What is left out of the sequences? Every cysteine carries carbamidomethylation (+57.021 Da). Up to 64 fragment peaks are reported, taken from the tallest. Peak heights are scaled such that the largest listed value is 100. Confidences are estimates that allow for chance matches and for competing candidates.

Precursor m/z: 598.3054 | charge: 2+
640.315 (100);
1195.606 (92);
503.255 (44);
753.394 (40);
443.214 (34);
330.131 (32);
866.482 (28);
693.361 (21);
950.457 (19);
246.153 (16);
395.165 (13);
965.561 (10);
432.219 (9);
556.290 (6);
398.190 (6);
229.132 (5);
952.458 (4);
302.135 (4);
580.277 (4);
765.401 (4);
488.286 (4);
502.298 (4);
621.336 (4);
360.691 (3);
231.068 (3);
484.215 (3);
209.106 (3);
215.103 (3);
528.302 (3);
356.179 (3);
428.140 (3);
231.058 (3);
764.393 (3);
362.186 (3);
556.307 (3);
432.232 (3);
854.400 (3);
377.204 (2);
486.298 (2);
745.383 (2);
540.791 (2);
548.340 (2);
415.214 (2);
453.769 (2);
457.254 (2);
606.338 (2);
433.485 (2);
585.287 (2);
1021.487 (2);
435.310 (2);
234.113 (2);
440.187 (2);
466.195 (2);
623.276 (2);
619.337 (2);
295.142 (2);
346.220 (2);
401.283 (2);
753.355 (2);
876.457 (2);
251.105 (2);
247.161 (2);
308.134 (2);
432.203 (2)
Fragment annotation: {"246.153": "y2", "432.219": "y4", "503.255": "y5", "640.315": "y6", "753.394": "y7", "377.204": "y7²⁺", "866.482": "y8", "965.561": "y9", "540.791": "y10²⁺", "231.058": "b2", "330.131": "b3", "443.214": "b4", "556.290": "b5", "693.361": "b6", "764.393": "b7", "950.457": "b9", "1021.487": "b10", "229.132": "y2-NH3", "302.135": "a3", "528.302": "a5", "1195.606": "precursor", "215.103": "DV internal", "395.165": "HAAD internal"}
Hits:
1. DDVLLHAADAR [99%]
PTMs: none
Calculated mass: 1194.5993 Da
Mass error: -2.6 ppm
Explained intensity: 82%
Source protein: DNA gyrase subunit B (gyrB, B8GXQ0)
Protein positions: 680-690
Precursor neutral mass: 1194.596 Da
Residues the ladder does not order: A8-D9

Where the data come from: The biological source of the sample is Caulobacter vibrioides NA1000. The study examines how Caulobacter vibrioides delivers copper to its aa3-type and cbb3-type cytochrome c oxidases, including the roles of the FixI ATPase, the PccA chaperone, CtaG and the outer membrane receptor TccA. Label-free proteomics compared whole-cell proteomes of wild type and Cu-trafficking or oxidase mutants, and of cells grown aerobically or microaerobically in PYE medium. Sample details: strain: NA1000; material: whole cells. Peptides were generated by digestion with trypsin. These spectra were measured on timsTOF Pro.